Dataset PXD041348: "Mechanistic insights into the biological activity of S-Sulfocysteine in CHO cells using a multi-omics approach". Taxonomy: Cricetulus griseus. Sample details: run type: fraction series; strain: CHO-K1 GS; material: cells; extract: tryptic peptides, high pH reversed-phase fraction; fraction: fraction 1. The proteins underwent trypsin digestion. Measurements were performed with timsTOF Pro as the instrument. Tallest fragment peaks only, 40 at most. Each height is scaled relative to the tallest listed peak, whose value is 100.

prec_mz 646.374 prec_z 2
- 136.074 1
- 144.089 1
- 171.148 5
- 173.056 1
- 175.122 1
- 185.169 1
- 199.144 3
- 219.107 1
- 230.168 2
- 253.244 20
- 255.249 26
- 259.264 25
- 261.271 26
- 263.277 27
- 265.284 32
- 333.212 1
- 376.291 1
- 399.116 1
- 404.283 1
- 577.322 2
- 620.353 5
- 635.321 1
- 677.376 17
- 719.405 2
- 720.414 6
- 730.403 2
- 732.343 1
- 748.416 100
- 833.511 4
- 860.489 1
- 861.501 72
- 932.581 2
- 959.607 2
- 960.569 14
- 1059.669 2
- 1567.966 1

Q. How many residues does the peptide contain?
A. 10 amino acid residues.

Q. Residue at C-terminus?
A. The residue is aspartate (D).

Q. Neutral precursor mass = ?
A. The m/z less the proton mass (1.00728), all multiplied by 2, is 1290.733 Da.

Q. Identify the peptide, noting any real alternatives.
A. [+304.2071]-VTDGALVVVD (prob. 99%)

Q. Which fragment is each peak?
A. 404.28 b1, 620.35 b3, 677.38 b4, 748.42 b5, 861.50 b6, 960.57 b7, 730.40 b5-H2O, 376.29 a1, 833.51 a6, 171.15 internal-VV-CO, 173.06 internal-DG, 199.14 internal-VV

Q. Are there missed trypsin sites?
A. No site was missed.

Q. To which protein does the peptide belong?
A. Elongation factor 2 (EEF2, P09445), residues 121 to 130; number of other genes with the same peptide: 3.